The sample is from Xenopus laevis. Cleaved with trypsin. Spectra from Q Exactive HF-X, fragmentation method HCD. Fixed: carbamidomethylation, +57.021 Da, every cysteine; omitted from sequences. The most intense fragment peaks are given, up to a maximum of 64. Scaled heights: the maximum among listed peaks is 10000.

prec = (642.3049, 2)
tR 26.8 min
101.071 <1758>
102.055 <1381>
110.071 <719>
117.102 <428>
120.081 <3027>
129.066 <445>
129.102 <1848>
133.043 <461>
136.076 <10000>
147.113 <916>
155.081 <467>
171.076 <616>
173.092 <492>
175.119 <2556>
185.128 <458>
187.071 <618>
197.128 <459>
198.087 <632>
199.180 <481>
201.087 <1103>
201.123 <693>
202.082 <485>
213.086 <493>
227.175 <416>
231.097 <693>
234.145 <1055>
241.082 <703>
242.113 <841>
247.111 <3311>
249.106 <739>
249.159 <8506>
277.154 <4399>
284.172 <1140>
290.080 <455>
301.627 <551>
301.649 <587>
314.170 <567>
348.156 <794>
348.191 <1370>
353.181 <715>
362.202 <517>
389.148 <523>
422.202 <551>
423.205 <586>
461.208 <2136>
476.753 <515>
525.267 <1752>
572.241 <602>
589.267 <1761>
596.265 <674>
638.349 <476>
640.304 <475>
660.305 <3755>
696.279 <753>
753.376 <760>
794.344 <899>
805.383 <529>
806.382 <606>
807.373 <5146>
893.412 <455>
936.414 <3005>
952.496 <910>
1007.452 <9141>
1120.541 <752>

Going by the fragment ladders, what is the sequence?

For precursor m/z 642.3049 and charge 2+: neutral mass 1282.595 Da.

y ladder (C-terminus first), start = water + proton (19.018):
y1 175.119: +156.101 = R
y? 461.208: +286.089 = a gap that this step does not resolve
y? 589.267: +128.059 = Q
y? 660.305: +71.038 = A
y? 807.373: +147.068 = F
y? 936.414: +129.041 = E
y? 1007.452: +71.038 = A
y? 1120.541: +113.089 = L/I
What remains between the final y ion and the whole peptide (MH+)? 163.06 = Y

b ladder, starting at 1.007 for a proton, read from the N-terminus:
b2 277.154: +276.147 = tentatively L/I + Y, order unknown
b3 348.191: +71.037 = A

From these steps alone: YLAEFAQ[286.089 Da]R. L stands for leucine or isoleucine, which have the same mass.

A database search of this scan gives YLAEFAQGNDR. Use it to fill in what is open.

The gap of 286.089 is GND, calculated 286.091.
The peptide's calculated mass is 1282.594 Da.

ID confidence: 99%
Matched peaks:
* 175.12 = y1
* 461.21 = y4
* 589.27 = y5
* 660.31 = y6
* 807.37 = y7
* 936.41 = y8
* 1007.45 = y9
* 1120.54 = y10
* 277.15 = b2
* 348.19 = b3
* 572.24 = y5-NH3
* 805.38 = b7-H2O
* 249.16 = a2
* 173.09 = int. AE-CO
* 185.13 = int. LA
* 201.09 = int. AE
* 314.17 = int. LAE
* 348.16 = int. AEF
* 101.07 = imm Q
* 102.06 = imm E
* 120.08 = imm F
* 136.08 = imm Y